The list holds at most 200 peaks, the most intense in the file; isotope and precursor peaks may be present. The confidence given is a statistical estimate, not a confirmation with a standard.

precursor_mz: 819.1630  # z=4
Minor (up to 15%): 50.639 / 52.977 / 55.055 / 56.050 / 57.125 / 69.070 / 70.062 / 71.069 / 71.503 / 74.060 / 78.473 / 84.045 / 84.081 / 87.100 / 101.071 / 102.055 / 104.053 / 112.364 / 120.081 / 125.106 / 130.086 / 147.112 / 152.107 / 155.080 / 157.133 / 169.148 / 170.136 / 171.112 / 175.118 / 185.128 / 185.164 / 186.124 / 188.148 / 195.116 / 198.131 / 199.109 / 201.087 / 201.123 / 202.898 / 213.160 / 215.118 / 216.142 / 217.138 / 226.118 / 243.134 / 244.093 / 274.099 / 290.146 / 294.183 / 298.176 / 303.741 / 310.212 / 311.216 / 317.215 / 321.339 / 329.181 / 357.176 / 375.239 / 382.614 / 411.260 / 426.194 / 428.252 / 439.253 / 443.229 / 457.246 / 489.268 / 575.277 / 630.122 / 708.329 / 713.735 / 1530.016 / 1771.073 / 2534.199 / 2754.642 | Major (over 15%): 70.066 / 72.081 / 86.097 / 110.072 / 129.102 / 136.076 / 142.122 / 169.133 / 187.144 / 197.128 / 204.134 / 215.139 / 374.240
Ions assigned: 70.066 = imm P, 71.069 = imm P iso1, 72.081 = imm V, 74.060 = y1 2+, 84.045 = imm E-H2O, 84.081 = imm K-NH3, 86.097 = imm L/I, 87.100 = imm L/I iso1, 102.055 = imm E, 110.072 = imm H, 120.081 = imm F, 129.102 = y1-H2O, 130.086 = y1-NH3, 136.076 = imm Y, 147.112 = y1, 171.112 = internal-GL, 185.164 = internal-VI-CO, 186.124 = y2-H2O, 187.144 = a2, 188.148 = a2 iso1, 197.128 = b2-H2O, 198.131 = b2-H2O iso1, 199.109 = internal-TP, 201.087 = internal-EA, 204.134 = y2, 213.160 = internal-VI, 215.139 = b2, 216.142 = b2 iso1, 243.134 = internal-IE, 244.093 = internal-EGG, 294.183 = b3-H2O, 298.176 = internal-TPV, 310.212 = internal-PVI, 311.216 = internal-PVI iso1, 317.215 = y3, 329.181 = internal-KEA, 357.176 = internal-IEGG, 374.240 = y4, 411.260 = b4, 439.253 = internal-PVIE, 489.268 = y5
Possible sequences:
1) ITPVIEGGDIDKEAYSGEGVHINSGFVDGLGK (weak)

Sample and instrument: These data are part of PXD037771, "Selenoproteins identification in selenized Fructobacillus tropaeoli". The sample was prepared from Fructobacillus tropaeoli. The sample: strain: CRL 2034; material: cell-free extract; medium: MRSf; time: 24 h growth; extract: size-exclusion chromatography selenium peak fraction, trypsin digest. Digestion enzyme: trypsin. The instrument was Q Exactive HF, and the fragmentation method was HCD.